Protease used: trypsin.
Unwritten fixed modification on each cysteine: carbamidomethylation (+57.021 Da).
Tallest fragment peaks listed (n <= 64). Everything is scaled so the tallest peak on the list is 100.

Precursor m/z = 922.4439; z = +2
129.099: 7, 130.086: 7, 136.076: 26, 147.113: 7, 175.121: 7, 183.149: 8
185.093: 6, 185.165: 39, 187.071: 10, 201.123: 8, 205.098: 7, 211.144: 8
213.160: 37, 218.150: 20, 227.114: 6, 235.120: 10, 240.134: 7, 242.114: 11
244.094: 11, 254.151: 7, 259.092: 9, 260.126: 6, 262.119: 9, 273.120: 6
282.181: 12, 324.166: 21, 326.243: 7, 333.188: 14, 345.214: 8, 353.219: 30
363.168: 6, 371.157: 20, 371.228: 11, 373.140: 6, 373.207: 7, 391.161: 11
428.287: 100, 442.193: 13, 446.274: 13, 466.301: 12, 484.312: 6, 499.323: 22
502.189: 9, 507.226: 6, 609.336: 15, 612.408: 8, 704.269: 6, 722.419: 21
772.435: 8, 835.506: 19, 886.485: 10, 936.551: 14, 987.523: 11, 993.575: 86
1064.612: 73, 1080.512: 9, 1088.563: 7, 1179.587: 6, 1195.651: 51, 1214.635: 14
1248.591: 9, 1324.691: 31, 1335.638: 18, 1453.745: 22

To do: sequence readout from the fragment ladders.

The neutral mass calculated from the precursor m/z 922.4439 and charge 2+ is 1842.873 Da.

In the y series, reading runs from the C-terminus and begins at water plus a proton (19.018):
y1 175.121: +156.103 = R
y3 333.188: +158.067 = a gap that may be A + S, or G + T (this step gives no order)
y4 446.274: +113.086 = L/I
y5 609.336: +163.062 = Y
y6 722.419: +113.083 = L/I
y7 835.506: +113.087 = L/I
y8 936.551: +101.045 = T
y9 993.575: +57.024 = G
y10 1064.612: +71.037 = A
y11 1195.651: +131.039 = M
y12 1324.691: +129.040 = E
y13 1453.745: +129.054 = E
Going from the last y ion to the whole peptide (MH+): 390.14 = residues left unassigned

b ions in order from the N-terminus, measured from a proton (1.007):
b2 205.098: +204.091 = a gap that may be F + G (this step gives no order)
b3 262.119: +57.021 = G
b4 391.161: +129.042 = E

Putting the steps together: (204.091 Da)GEEEMAGTLLYL(158.067 Da)R. This is not a full sequence. Read L as L or I.

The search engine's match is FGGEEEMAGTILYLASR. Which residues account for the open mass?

204.091 Da is FG, whose residues add up to 204.090.
158.067 Da is AS, whose residues add up to 158.069.
The peptide's calculated mass is 1842.882 Da.

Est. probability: 0.90
Fragment annotation:
| m/z | ion |
|---|---|
| 136.076 | Imm-Y |
| 175.121 | y1 |
| 187.071 | GE internal |
| 205.098 | b2 |
| 244.094 | GGE internal |
| 259.092 | EE internal |
| 262.119 | b3 |
| 333.188 | y3 |
| 363.168 | a4 |
| 391.161 | b4 |
| 446.274 | y4 |
| 609.336 | y5 |
| 722.419 | y6 |
| 835.506 | y7 |
| 936.551 | y8 |
| 993.575 | y9 |
| 1064.612 | y10 |
| 1195.651 | y11 |
| 1324.691 | y12 |
| 1453.745 | y13 |